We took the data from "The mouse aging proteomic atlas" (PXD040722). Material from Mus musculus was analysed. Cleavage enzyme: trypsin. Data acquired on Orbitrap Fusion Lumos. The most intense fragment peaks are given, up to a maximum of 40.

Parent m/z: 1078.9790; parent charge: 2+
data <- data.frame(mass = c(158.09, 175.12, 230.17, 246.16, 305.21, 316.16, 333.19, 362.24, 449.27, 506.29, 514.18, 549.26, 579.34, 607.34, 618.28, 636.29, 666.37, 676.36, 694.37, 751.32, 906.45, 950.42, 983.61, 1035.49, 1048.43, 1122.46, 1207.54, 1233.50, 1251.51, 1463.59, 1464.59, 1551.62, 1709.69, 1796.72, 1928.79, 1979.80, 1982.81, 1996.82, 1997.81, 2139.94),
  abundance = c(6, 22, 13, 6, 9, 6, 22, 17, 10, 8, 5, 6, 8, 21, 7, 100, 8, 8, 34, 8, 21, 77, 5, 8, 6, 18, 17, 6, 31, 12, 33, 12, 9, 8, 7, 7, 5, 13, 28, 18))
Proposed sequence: (tmtpro)-GSGTSPDEGDAQDSSESAR, very high, 99%
Mods: a TMTpro tag on the N-terminus
Theoretical neutral mass: 2155.9426 Da
Matched intensity: 75%
Cleavages seen: 14 of 18
Protein match: Epiplakin (Eppk1, Q8R0W0)
Precursor neutral mass: 2155.943 Da
Order not fixed by the main ion series: P6-D7, G9-D10, A11-Q12, S15-E16
Explained peaks: y1 = 175.12 | y2 = 246.16 | y3 = 333.19 | y5 = 549.26 | y6 = 636.29 | y7 = 751.32 | y9 = 950.42 | y11 = 1122.46 | y12 = 1251.51 | y14 = 1463.59 | b1 = 362.24 | b2 = 449.27 | b3 = 506.29 | b4 = 607.34 | b5 = 694.37 | b7 = 906.45 | b8 = 1035.49 | b10 = 1207.54 | y1-NH3 = 158.09 | y3-NH3 = 316.16 | y6-H2O = 618.28 | y12-H2O = 1233.50 | b5-H2O = 676.36 | a4 = 579.34 | a5 = 666.37 | internal-PDEGD = 514.18 | intact tag = 305.21